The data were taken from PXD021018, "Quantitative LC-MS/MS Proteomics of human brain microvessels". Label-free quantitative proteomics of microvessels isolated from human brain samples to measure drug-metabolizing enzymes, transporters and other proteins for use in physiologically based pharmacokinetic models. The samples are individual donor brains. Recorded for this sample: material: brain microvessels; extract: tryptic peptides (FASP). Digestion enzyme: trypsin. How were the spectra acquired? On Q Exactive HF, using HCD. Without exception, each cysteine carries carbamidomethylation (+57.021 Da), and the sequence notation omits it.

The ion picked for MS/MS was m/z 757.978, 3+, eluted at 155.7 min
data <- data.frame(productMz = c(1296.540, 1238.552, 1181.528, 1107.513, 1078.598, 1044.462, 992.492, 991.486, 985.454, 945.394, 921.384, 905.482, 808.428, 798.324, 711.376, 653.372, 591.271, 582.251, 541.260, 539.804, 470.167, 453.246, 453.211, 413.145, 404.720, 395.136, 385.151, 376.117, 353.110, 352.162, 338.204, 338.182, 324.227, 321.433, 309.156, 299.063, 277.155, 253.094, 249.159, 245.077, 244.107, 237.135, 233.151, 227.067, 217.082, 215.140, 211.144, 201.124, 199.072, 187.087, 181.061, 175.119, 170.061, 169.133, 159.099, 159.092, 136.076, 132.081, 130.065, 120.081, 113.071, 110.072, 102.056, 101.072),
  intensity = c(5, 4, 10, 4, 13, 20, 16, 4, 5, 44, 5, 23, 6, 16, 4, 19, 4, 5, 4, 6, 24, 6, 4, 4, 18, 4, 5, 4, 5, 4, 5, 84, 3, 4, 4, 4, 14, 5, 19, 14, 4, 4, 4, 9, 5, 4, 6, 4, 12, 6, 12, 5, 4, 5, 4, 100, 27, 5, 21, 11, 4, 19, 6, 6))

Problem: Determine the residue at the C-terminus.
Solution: That is arginine (R).

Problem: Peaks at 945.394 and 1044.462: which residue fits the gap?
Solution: Measured gap 99.068 versus residue mass 99.068: a match to valine (V).

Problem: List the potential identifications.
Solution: EDWGMEDIDHVFSEEDYR
Estimated confidence: 0.99

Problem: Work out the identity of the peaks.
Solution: 102.056 [a1], 110.072 [Imm-H], 120.081 [Imm-F], 136.076 [Imm-Y], 159.092 [Imm-W], 175.119 [y1], 217.082 [a2], 227.067 [b2-H2O], 237.135 [int HV], 244.107 [int WG], 245.077 [b2], 253.094 [int DH], 338.182 [y2], 352.162 [int DHV], 376.117 [int MED], 413.145 [b3-H2O], 453.211 [y3], 470.167 [b4-H2O], 582.251 [y4], 591.271 [y9^2], 798.324 [y6], 921.384 [y15^2], 945.394 [y7], 1044.462 [y8], 1181.528 [y9], 1296.540 [y10]